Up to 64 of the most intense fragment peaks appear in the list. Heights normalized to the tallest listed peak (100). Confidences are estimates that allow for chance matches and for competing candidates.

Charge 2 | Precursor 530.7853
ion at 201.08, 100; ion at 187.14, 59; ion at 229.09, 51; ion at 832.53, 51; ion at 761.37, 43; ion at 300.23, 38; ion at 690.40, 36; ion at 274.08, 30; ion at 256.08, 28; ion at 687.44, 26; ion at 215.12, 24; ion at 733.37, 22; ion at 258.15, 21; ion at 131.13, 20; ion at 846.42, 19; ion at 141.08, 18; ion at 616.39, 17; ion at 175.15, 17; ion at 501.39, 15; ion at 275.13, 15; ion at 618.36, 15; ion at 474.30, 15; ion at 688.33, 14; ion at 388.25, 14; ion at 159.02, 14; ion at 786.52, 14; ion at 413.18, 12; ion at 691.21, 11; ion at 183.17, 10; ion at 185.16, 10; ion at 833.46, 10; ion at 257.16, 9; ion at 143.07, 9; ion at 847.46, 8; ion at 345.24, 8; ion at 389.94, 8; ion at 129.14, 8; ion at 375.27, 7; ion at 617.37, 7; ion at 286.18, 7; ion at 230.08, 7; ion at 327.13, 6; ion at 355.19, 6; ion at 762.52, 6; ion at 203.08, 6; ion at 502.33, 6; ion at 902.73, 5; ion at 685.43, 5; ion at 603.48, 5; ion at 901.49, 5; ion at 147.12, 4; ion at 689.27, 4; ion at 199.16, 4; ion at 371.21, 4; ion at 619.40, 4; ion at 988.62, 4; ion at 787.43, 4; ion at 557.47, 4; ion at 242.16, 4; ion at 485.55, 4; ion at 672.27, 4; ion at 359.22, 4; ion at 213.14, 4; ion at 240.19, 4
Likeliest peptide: DLAASEVLSR, probability 98%
Modifications: none; Calculated monoisotopic mass: 1059.5560 Da; Precursor mass error: +0.0 ppm; Backbone bonds with an ion: 7 of 9; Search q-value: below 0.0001; Organism: Mycolicibacterium smegmatis
Ions assigned: 175.15 -> y1 | 375.27 -> y3 | 474.30 -> y4 | 603.48 -> y5 | 690.40 -> y6 | 761.37 -> y7 | 832.53 -> y8 | 229.09 -> b2 | 300.23 -> b3 | 371.21 -> b4 | 201.08 -> a2 | 691.21 -> y6 M+1 | 762.52 -> y7 M+1 | 833.46 -> y8 M+1

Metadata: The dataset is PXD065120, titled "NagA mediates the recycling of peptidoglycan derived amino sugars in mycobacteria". Species of origin: Mycolicibacterium smegmatis. Recorded for this sample: material: whole cells; medium: Middlebrook 7H9; time: mid-exponential phase (OD600 0.8); genotype: wild type. Proteolytic enzyme: trypsin. Which instrument? Orbitrap Fusion. Low-resolution MS/MS; allow 0.5 m/z on fragment masses.